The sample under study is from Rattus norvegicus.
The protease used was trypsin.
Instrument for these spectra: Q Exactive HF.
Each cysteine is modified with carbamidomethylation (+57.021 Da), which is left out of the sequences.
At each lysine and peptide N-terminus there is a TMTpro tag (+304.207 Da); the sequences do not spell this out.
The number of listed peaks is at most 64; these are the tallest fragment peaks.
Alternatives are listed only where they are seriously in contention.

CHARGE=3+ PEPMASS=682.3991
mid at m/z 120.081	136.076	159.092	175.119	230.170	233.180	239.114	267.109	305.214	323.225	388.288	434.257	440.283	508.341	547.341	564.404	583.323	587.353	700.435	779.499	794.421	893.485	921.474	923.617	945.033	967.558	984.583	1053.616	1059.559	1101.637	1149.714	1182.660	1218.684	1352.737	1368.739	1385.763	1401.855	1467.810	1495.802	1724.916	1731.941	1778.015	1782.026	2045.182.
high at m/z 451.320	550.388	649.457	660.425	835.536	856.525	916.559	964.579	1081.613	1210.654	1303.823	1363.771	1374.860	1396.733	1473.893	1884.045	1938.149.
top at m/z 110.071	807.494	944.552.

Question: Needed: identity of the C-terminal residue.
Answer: The residue is lysine (K).

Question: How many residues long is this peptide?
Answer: Residues: 11.

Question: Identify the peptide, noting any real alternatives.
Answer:
#1 ELLFHHEWVVK (confident)

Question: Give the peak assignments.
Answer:
m/z 451.320: y1
m/z 550.388: y2
m/z 649.457: y3
m/z 835.536: y4
m/z 964.579: y5
m/z 1101.637: y6
m/z 1385.763: y8
m/z 434.257: b1
m/z 547.341: b2
m/z 660.425: b3
m/z 807.494: b4
m/z 944.552: b5
m/z 1081.613: b6
m/z 1210.654: b7
m/z 1396.733: b8
m/z 1495.802: b9
m/z 1368.739: y8-NH3
m/z 779.499: a4
m/z 916.559: a5
m/z 1053.616: a6
m/z 1182.660: a7
m/z 1467.810: a9
m/z 2045.182: precursor
m/z 239.114: internal HE-CO
m/z 267.109: internal HE
m/z 110.071: imm(H)
m/z 120.081: imm(F)
m/z 159.092: imm(W)
m/z 305.214: cleaved tag

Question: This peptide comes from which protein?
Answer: Transportin-1 (Tnpo1, F1LQP9), residues 390 to 400.

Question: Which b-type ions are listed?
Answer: b1, b2, b3, b4, b5, b6, b7, b8 and b9.

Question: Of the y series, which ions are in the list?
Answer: y1, y2, y3, y4, y5, y6 and y8.